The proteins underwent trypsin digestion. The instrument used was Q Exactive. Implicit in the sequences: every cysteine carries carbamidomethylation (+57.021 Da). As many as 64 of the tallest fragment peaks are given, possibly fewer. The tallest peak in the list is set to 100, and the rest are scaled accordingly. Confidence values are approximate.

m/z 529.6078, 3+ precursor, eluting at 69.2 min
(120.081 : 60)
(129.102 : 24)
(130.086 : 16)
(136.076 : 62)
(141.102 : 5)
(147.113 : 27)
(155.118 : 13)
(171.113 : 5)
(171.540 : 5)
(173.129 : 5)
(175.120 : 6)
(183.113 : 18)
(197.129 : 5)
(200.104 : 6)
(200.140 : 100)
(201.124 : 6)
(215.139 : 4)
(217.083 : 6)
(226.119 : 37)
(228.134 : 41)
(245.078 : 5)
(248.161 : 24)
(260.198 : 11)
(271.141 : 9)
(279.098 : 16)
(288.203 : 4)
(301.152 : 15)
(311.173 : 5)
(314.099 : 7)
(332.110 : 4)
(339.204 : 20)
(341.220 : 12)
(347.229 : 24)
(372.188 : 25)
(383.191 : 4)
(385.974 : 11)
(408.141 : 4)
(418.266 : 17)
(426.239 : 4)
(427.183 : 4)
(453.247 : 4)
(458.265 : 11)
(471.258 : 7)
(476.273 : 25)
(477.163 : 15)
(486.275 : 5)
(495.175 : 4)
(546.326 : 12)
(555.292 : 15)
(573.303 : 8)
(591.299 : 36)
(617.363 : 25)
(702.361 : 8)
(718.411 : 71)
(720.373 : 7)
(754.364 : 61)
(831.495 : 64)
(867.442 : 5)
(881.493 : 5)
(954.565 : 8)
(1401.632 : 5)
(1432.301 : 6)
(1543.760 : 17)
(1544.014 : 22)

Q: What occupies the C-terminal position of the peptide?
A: Residue: lysine (K).

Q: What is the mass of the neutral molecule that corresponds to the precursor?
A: It is 1585.802 Da, since (m/z − 1.00728) × 3 gives that value.

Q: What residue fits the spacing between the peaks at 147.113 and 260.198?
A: The spacing comes out at 113.085. That corresponds to leucine or isoleucine (L/I), residue mass 113.084.

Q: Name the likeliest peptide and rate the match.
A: FPQLSFIYDESIK 0.99

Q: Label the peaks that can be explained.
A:
136.076: imm. Y
754.364: y6
120.081: imm. F
591.299: y5
147.113: y1
476.273: y4
129.102: y1-H2O
347.229: y3
339.204: internal PQL
130.086: y1-NH3
555.292: b5-H2O
458.265: y4-H2O
260.198: y2
573.303: b5
702.361: b6-H2O
720.373: b6
314.099: internal DES-H2O
486.275: b4
867.442: y7
332.110: internal DES
495.175: internal YDES
408.141: internal YDE

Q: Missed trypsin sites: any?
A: No site was missed.

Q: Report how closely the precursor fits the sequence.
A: Calculated m/z: 529.6082; error: -0.8 ppm.

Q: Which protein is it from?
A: Ribosome-binding factor A (rbfA, A0A0B7H1K7, Treponema phagedenis), residues 89 to 101.

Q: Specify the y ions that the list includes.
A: y1, y2, y3, y4, y5, y6 and y7.